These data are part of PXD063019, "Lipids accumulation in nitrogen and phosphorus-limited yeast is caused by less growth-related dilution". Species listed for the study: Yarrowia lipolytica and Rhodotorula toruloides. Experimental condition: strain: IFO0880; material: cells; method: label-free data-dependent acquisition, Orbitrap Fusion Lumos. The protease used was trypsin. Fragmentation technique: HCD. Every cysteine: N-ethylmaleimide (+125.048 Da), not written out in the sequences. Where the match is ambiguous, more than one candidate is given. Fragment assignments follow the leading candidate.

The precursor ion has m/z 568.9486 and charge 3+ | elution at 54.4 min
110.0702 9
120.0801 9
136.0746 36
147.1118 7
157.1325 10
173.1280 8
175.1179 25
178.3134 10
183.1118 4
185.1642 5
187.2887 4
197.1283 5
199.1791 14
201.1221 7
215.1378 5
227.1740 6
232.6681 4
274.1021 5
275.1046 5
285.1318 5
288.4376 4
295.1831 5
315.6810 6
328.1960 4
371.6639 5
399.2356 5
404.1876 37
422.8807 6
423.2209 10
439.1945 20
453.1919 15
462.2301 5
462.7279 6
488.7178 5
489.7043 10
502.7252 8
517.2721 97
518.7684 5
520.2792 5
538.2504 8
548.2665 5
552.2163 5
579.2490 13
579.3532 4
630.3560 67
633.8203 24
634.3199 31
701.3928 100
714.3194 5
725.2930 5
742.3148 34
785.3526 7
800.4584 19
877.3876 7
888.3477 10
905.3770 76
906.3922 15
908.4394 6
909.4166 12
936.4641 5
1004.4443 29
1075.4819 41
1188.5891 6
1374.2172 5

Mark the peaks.
175.12	y1 +R
404.19	y3 +ND
517.27	y4 +L
630.36	y5 +I
315.68	y5(2+)
701.39	y6 +A
800.46	y7 +V
579.25	b5
742.31	b6 +Y
371.66	b6(2+)
905.38	b7 +Y
453.19	b7(2+)
1004.44	b8 +V
502.73	b8(2+)
1075.48	b9 +A
538.25	b9(2+)
725.29	b6-NH3
888.35	b7-NH3
714.32	a6
877.39	a7
199.18	internal IL-CO
227.17	internal IL
110.07	imm H
136.07	imm Y

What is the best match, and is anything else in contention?
1. NPTHEYYVAILNDR (very high, 99%)

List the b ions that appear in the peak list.
b5, b6, b7, b8 and b9.